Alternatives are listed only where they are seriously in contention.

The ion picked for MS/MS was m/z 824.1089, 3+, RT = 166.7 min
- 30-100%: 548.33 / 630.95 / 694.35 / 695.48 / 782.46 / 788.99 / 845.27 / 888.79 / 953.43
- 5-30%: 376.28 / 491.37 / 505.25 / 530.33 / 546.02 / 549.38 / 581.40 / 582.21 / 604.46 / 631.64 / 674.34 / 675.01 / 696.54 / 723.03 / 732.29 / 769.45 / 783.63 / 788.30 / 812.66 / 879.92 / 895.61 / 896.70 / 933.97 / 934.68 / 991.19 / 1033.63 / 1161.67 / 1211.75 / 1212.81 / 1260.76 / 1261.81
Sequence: [+229.1629]-DSYVPELGAVSDILSFGDK[+229.1629]
Match probability: 0.99
Modified residues: a TMT 6/10/11-plex tag on the N-terminus and a TMT 6/10/11-plex tag on K19
Chemical formula: C106[13C]8H178N22[15N]2O36
Bond coverage: 12 of 18
Protein: Uncharacterized protein (PAPYR_2958, A0ABQ8UVE5)
Residues: 197-215
Observed mass: 2469.305 Da
Order not shown by the fragments: D1-V4, P5-L7, S15-F16
Fragment ions: y1 = 376.28, y2 = 491.37, y3-H2O = 530.33, b8^2 = 546.02, y3 = 548.33, y3 M+1 = 549.38, b9^2 = 581.40, b10^2 = 630.95, b11^2 = 674.34, b4 = 694.35, b12-H2O^2 = 723.03, b12^2 = 732.29, y5 = 782.46, y5 M+1 = 783.63, b13^2 = 788.30, b14^2 = 845.27, b15^2 or y15^2 = 888.79, y6 = 895.61, y6 M+1 = 896.70, b7 = 1033.63, b9 = 1161.67, b10 = 1260.76

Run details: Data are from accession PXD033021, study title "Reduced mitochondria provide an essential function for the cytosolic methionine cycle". Biological source: Paratrimastix pyriformis. Recorded for this sample: material: cells; tmt channels: differential centrifugation subcellular fractions (LOPIT). Digestion enzyme: trypsin. Instrument: Orbitrap Fusion; fragmentation: CID. Fragment masses are of low resolution, good to about 0.5 m/z.